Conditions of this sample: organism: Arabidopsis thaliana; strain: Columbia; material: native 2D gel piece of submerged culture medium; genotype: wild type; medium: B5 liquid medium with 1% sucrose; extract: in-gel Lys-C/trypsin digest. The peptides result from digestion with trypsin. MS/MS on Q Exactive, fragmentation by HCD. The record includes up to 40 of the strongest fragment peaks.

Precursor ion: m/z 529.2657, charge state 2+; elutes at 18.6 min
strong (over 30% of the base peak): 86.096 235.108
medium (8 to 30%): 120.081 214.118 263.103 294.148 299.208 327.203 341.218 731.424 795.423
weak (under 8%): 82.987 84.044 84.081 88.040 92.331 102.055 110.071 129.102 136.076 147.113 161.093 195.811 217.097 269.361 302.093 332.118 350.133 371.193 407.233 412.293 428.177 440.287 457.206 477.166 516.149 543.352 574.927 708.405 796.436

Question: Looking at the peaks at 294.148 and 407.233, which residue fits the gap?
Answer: Subtraction gives 113.085, which matches the residue mass of leucine or isoleucine (L/I) (113.084).

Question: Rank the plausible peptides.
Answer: DFSTTVIM[Oxidation]K (prob. 0.99)

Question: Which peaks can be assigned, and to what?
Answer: {"235.11": "a2", "86.10": "immonium L/I", "120.08": "immonium F", "294.15": "y2", "731.42": "y7-CH4SO", "795.42": "y7", "263.10": "b2", "407.23": "y3", "543.35": "y5-CH4SO", "350.13": "b3", "147.11": "y1", "129.10": "y1-H2O", "84.08": "immonium K-NH3", "88.04": "a1"}